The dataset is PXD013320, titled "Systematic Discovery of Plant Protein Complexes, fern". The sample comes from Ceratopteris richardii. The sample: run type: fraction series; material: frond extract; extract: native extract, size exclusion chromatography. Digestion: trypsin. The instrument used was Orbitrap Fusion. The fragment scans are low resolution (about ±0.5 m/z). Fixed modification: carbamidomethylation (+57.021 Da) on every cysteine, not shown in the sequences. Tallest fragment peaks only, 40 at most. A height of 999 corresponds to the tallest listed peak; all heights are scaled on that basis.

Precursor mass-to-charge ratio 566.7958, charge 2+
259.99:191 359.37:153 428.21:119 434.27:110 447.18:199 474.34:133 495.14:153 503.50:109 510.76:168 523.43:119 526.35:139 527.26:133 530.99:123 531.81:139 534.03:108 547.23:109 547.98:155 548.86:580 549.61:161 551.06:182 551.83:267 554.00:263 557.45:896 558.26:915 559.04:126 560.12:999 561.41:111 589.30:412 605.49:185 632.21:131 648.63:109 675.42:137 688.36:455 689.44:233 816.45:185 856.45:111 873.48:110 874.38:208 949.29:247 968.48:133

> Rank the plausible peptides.
SGDGQVDTILK (99%)

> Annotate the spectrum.
259.99 -> b3, 474.34 -> y4, 523.43 -> y10(2+), 557.45 -> parent-H2O(2+), 589.30 -> y5, 688.36 -> y6, 689.44 -> y6 iso1, 816.45 -> y7, 856.45 -> y8-NH3, 873.48 -> y8, 968.48 -> b10-H2O

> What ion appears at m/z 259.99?
The ion b3 accounts for m/z 259.99: the first 3 residues (SGD), charge 1+.

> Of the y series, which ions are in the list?
y4, y5, y6, y7, y8 and y10.

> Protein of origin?
Protein THYLAKOID FORMATION1, chloroplastic (KP509_33G011500, A0A8T2QP39), residues 186 to 196.